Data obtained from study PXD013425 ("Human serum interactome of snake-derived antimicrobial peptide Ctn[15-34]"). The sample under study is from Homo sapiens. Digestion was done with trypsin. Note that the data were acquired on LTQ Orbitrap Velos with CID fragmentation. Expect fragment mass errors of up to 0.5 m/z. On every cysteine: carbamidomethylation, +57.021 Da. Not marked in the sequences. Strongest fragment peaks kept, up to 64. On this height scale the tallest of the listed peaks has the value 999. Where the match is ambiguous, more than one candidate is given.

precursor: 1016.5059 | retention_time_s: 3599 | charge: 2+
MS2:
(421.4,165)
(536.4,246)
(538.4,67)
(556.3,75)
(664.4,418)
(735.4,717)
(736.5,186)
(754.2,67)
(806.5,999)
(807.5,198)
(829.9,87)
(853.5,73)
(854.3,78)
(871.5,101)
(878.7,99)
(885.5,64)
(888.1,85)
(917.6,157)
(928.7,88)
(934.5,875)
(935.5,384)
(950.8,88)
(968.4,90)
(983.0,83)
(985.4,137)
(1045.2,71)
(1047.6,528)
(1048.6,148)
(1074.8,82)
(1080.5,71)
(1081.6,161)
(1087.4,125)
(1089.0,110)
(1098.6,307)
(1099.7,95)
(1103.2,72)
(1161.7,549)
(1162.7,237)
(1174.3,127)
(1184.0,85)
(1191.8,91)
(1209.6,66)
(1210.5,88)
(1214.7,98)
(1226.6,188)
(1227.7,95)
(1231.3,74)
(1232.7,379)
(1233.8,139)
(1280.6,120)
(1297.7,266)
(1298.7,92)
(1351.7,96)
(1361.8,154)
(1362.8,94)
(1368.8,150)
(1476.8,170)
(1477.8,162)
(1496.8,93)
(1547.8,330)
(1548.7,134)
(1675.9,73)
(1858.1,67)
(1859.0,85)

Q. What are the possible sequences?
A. {"GSLVQAS(+27.99)EANLQAAQDFVR": "90%"}

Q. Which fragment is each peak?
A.
y3: 421.4
y4: 536.4
b6-H2O: 538.4
b6: 556.3
y5: 664.4
y6: 735.4
y6 isotope: 736.5
y7: 806.5
y7 isotope: 807.5
b9-H2O: 853.5
b9-NH3: 854.3
b9: 871.5
y16^2: 888.1
y8-NH3: 917.6
y8: 934.5
y8 isotope: 935.5
b10-NH3: 968.4
b10: 985.4
y9: 1047.6
y9 isotope: 1048.6
b11-H2O: 1080.5
b11-NH3: 1081.6
b11: 1098.6
b11 isotope: 1099.7
y10: 1161.7
y10 isotope: 1162.7
b12-NH3: 1209.6
y11-H2O: 1214.7
b12: 1226.6
b12 isotope: 1227.7
y11: 1232.7
y11 isotope: 1233.8
b13-NH3: 1280.6
b13: 1297.7
b13 isotope: 1298.7
b14-NH3: 1351.7
y12: 1361.8
y12 isotope: 1362.8
b14: 1368.8
y13: 1476.8
y13 isotope: 1477.8
b15: 1496.8
y14: 1547.8
y14 isotope: 1548.7
y15: 1675.9
b18: 1858.1
b18 isotope: 1859.0

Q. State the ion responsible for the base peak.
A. The peak at m/z 806.5 is assigned to y7, which represents the last 7 residues (AAQDFVR), charge 1+.

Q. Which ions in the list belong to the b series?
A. b6, b9, b10, b11, b12, b13, b14, b15 and b18.

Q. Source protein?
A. Inter-alpha-trypsin inhibitor heavy chain H1 (ITIH1, P19827), residues 342 to 360.

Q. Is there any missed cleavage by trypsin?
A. No site was missed.